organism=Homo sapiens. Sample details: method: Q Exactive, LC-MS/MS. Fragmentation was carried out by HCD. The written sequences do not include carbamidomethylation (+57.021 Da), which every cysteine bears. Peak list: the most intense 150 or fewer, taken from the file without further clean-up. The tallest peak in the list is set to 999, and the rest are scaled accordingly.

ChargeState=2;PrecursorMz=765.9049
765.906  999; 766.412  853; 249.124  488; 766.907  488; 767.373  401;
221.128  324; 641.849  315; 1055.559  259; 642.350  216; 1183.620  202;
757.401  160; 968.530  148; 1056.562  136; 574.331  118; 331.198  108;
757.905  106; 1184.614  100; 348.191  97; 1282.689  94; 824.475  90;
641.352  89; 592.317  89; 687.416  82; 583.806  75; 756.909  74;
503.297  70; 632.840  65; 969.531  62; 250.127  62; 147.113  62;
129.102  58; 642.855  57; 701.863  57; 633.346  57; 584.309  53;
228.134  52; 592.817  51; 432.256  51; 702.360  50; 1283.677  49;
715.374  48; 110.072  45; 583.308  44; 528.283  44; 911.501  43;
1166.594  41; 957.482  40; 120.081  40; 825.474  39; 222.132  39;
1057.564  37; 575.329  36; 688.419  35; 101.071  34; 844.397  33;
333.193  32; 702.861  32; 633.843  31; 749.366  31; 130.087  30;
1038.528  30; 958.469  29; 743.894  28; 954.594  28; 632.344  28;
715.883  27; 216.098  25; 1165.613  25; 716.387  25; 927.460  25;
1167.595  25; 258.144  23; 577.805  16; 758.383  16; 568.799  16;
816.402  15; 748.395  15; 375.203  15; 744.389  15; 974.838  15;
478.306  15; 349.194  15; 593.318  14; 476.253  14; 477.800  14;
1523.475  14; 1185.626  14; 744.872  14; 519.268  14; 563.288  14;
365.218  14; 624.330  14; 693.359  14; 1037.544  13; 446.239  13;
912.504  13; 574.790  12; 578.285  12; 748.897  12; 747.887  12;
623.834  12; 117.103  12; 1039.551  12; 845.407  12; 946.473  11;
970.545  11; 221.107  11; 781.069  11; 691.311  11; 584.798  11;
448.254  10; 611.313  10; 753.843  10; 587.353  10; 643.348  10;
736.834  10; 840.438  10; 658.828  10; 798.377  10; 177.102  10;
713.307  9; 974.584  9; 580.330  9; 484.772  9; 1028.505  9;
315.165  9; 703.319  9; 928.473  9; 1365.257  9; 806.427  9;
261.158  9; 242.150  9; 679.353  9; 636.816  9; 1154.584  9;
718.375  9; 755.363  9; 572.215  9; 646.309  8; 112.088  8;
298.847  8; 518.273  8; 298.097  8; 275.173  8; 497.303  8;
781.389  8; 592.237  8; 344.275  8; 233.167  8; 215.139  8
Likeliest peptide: TFVQSGSHLAAREK
Certainty: 99%
Alternative assignments: none in contention
Modified residues: none; Calculated monoisotopic mass: 1529.7950 Da; Error: +0.1 ppm; Intensity explained: 81%; Taxon: Homo sapiens; Order taken from the database: R12-E13
Ions assigned:
mz,ion
101.071,immonium Q
110.072,immonium H
112.088,immonium R-NH3
120.081,immonium F
129.102,y1-H2O
130.087,y1-NH3
147.113,y1
216.098,QS internal
221.128,a2
222.132,a2 isotope
228.134,VQ internal
249.124,b2
250.127,b2 isotope
258.144,y2-H2O
315.165,VQS internal
348.191,b3
349.194,b3 isotope
375.203,FVQ internal
432.256,y3
448.254,a4
476.253,b4
484.772,y9 2+
503.297,y4
528.283,y10 2+
563.288,b5
574.331,y5
575.329,y5 isotope
583.308,y11-H2O 2+
583.806,y11-NH3 2+
584.309,y11-NH3 2+ isotope
592.317,y11 2+
592.817,y11 2+ isotope
593.318,y11 2+ 2nd isotope
632.840,y12-H2O 2+
633.346,y12-H2O 2+ isotope
633.843,y12-H2O 2+ 2nd isotope
641.849,y12 2+
642.350,y12 2+ isotope
642.855,y12 2+ 2nd isotope
687.416,y6
688.419,y6 isotope
715.374,y13 2+
756.909,precursor-H2O 2+
757.401,precursor-NH3 2+
757.905,precursor-NH3 2+ isotope
765.906,precursor 2+
766.412,precursor 2+ isotope
766.907,precursor 2+ 2nd isotope
816.402,a8
824.475,y7
825.474,y7 isotope
844.397,b8
845.407,b8 isotope
911.501,y8
912.504,y8 isotope
957.482,b9
968.530,y9
969.531,y9 isotope
1028.505,b10
1037.544,y10-H2O
1038.528,y10-NH3
1055.559,y10
1056.562,y10 isotope
1057.564,y10 2nd isotope
1165.613,y11-H2O
1166.594,y11-NH3
1167.595,y11-NH3 isotope
1183.620,y11
1184.614,y11 isotope
1185.626,y11 2nd isotope
1282.689,y12